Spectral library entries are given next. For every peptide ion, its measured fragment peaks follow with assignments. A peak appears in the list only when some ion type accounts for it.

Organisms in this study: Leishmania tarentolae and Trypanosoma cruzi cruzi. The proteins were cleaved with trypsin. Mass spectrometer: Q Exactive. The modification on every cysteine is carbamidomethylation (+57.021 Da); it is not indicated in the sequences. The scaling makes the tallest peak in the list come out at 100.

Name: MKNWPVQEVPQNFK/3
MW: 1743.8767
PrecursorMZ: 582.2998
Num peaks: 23
120.08 100 immonium F
129.10 24 y1-H2O
130.09 10 y1-NH3
147.11 17 y1
159.09 22 immonium W
317.17 4 y5++
325.19 8 int PVQ
340.16 13 int PQN
374.18 4 b3
408.23 12 y3
454.23 6 int PVQE
487.23 8 int PQNF
532.27 4 a4
536.29 4 y4
560.27 5 b4
616.32 6 y5-NH3
633.34 71 y5
657.32 4 b5
732.41 7 y6
756.39 5 b6
861.45 8 y7
972.48 6 y8-NH3
1013.49 4 b8
Estimated confidence: very strong

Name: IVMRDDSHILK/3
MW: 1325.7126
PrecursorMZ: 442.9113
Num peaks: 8
110.07 35 immonium H
129.10 35 y1-H2O
147.11 92 y1
185.16 71 a2
260.20 55 y2
477.72 50 b8++
557.78 67 y9++
607.32 100 y10++
Estimated confidence: very strong

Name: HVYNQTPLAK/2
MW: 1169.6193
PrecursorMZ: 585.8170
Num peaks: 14
84.08 22 immonium K-NH3
110.07 100 immonium H
129.10 22 y1-H2O
130.09 12 y1-NH3
147.11 18 y1
209.14 83 a2
218.15 18 y2
237.13 52 b2
382.19 6 b3-H2O
428.29 36 y4
725.33 9 b6-H2O
743.34 11 b6
934.51 29 y8
1033.57 12 y9
Estimated confidence: very strong

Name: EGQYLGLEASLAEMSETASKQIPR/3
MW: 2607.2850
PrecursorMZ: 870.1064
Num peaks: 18
186.09 27 int GQ
249.16 16 int YL-CO
272.17 43 y2
277.16 13 int YL
297.12 100 b3-H2O
300.16 17 int GLE
315.13 62 b3
460.18 18 b4-H2O
478.19 19 b4
513.31 19 y4
728.44 16 y6
900.53 19 y8
1009.52 34 y19++
1029.57 25 y9
1116.60 36 y10
1247.64 40 y11
1376.68 48 y12
1447.72 40 y13
Estimated confidence: very strong

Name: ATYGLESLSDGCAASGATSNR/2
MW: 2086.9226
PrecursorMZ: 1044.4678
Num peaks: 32
171.11 4 int GL
175.12 3 y1
221.09 3 int YG
289.16 4 y2
318.14 5 b3-H2O
322.14 7 int TYG
376.19 13 y3
393.18 15 b4
463.22 10 int YGLE
477.25 9 y4
478.26 7 a5
488.25 12 b5-H2O
506.26 9 b5
548.28 8 y5
605.30 14 y6
617.29 7 b6-H2O
635.31 7 b6
692.33 35 y7
704.32 9 b7-H2O
763.36 23 y8
817.41 11 b8-H2O
834.41 17 y9
994.43 11 y10
1051.46 53 y11
1166.48 41 y12
1235.50 8 y13-H2O
1253.52 100 y13
1366.60 30 y14
1453.63 73 y15
1564.65 6 y16-H2O
1582.68 34 y16
1752.76 9 y18
Estimated confidence: very strong

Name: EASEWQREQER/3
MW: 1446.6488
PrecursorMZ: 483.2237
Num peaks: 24
102.06 21 a1
112.09 4 immonium R-NH3
159.09 22 immonium W
173.09 14 a2
175.12 20 y1
183.08 14 b2-H2O
189.09 8 int SE-CO
199.07 9 int SE-H2O
217.08 10 int SE
270.11 5 b3-H2O
359.18 12 y5++
414.21 5 y3-H2O
414.70 11 y6-NH3++
423.21 31 y6++
432.22 9 y3
507.24 5 y7-H2O++
507.74 8 y7-NH3++
516.25 100 y7++
561.26 8 y4
571.77 24 y8-H2O++
580.77 24 y8++
615.29 5 y9-H2O++
624.29 76 y9++
659.81 18 y10++
Estimated confidence: very strong